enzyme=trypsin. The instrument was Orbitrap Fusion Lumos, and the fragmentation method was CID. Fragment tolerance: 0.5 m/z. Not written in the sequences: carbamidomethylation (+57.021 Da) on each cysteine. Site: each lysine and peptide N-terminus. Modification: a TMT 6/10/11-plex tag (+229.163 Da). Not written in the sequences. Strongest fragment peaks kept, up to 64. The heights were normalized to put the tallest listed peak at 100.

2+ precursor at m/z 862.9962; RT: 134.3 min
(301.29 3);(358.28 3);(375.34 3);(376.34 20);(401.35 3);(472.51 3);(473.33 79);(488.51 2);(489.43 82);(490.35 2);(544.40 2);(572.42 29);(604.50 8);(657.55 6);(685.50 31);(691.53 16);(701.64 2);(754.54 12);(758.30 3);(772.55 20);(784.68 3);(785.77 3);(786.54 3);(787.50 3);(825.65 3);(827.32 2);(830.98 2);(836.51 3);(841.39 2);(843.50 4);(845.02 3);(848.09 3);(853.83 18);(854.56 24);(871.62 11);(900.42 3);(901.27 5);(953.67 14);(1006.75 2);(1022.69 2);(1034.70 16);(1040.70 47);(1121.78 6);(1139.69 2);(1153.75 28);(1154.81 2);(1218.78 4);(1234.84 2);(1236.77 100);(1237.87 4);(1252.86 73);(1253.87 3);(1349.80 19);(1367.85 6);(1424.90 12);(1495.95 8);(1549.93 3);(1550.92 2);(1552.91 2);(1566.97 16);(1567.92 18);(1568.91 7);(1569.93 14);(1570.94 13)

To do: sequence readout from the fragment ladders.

The neutral mass calculated from the precursor m/z 862.9962 and charge 2+ is 1723.978 Da.

y ladder from the C-terminus, baseline water + proton = 19.018:
y1 376.34: +357.32 = K(+229.16)
y2 489.43: +113.09 = L/I
y3 604.50: +115.07 = D
y4 691.53: +87.03 = S
y5 854.56: +163.03 = Y
y6 953.67: +99.11 = V
y7 1040.70: +87.03 = S
y8 1153.75: +113.05 = L/I
y9 1252.86: +99.11 = V
y10 1367.85: +114.99 = D
y11 1424.90: +57.05 = G
From the last y ion to the whole peptide (MH+): 300.09 = A with the terminal +229.16

In the b series, reading runs from the N-terminus and begins at a proton (1.007):
b1 301.29: +300.28 = A with the terminal +229.16
b2 358.28: +56.99 = G
b3 473.33: +115.05 = D
b4 572.42: +99.09 = V
b5 685.50: +113.08 = L/I
b6 772.55: +87.05 = S
b7 871.62: +99.07 = V
b8 1034.70: +163.08 = Y
b9 1121.78: +87.08 = S
b10 1236.77: +114.99 = D
b11 1349.80: +113.03 = L/I
From the final b ion to the full peptide (MH+, water subtracted): 357.17 = K(+229.16)

This spectrum was matched to AGDVISVYSDIK, which has a computed mass of 1723.976 Da. The steps do not tell L from I, so the letters chosen there are not shown by the ladders.

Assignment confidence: firm, 99%
Peak assignments: 301.29: b1, 358.28: b2, 376.34: y1, 472.51: y2-17, 473.33: b3, 489.43: y2, 490.35: y2 M+1, 544.40: a4, 572.42: b4, 604.50: y3, 657.55: a5, 685.50: b5, 691.53: y4, 754.54: b6-18, 772.55: b6, 836.51: y5-18, 854.56: y5, 871.62: b7, 953.67: y6, 1006.75: a8, 1022.69: y7-18, 1034.70: b8, 1040.70: y7, 1121.78: b9, 1153.75: y8, 1154.81: y8 M+1, 1218.78: b10-18, 1234.84: y9-18, 1236.77: b10, 1237.87: b10 M+1, 1252.86: y9, 1253.87: y9 M+1, 1349.80: b11, 1367.85: y10, 1424.90: y11